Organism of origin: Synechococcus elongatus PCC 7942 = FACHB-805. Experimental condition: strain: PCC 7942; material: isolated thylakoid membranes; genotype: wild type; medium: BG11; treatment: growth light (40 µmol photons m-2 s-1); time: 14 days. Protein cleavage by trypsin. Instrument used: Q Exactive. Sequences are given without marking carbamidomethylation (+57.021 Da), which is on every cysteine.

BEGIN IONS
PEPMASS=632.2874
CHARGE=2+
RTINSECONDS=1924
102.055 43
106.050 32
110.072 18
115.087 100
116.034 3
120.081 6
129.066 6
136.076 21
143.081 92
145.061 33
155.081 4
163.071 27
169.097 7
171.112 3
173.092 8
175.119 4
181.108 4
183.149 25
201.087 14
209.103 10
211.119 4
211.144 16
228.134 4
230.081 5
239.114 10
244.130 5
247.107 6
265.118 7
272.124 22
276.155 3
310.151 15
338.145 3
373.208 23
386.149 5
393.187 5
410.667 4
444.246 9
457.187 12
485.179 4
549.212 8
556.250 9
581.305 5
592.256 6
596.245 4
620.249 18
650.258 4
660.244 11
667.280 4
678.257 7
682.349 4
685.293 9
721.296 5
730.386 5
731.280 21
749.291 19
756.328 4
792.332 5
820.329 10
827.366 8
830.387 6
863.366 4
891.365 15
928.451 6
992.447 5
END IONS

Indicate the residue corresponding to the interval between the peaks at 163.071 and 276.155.
A difference of 113.084 is observed; it matches leucine or isoleucine (L/I), residue mass 113.084.

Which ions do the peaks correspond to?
{"y1 +S": 106.05, "y2 +G": 163.07, "y3 +L": 276.16, "y4 +P": 373.21, "y5 +A": 444.25, "y6 +H": 581.31, "y7 +T": 682.35, "y9 +YM(ox)": 992.45, "b2 +AA": 143.08, "b3 +E": 272.12, "b7": 820.33, "b7²⁺": 410.67, "b8 +A": 891.37, "y2-H2O": 145.06, "y9-CH4SO": 928.45, "b7-CH4SO": 756.33, "b8-CH4SO": 827.37, "a2": 115.09, "a3": 244.13, "a7": 792.33, "a8": 863.37, "internal-AP": 169.10, "internal-LG": 171.11, "internal-AE-CO": 173.09, "internal-HA-CO": 181.11, "internal-PL-CO": 183.15, "internal-AE": 201.09, "internal-HA": 209.10, "internal-TH-CO": 211.12, "internal-PL": 211.14, "internal-TH": 239.11, "internal-THA": 310.15, "internal-M(ox)TH": 386.15, "internal-M(ox)THA": 457.19, "internal-YM(ox)TH": 549.21, "immonium E": 102.06, "immonium H": 110.07, "immonium Y": 136.08}

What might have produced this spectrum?
AAEYM(ox)THAPLGS - 0.99

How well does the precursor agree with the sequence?
Calc. m/z 632.2873, error +0.1 ppm.

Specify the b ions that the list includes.
b2, b3, b7 and b8.

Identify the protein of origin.
Photosystem II CP43 reaction center protein (psbC, P11004), residues 380 to 391 (not unique: other genes encoding it, 1).

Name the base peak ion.
m/z 115.087 represents a2, namely the first 2 residues (AA), charge 1+, minus CO.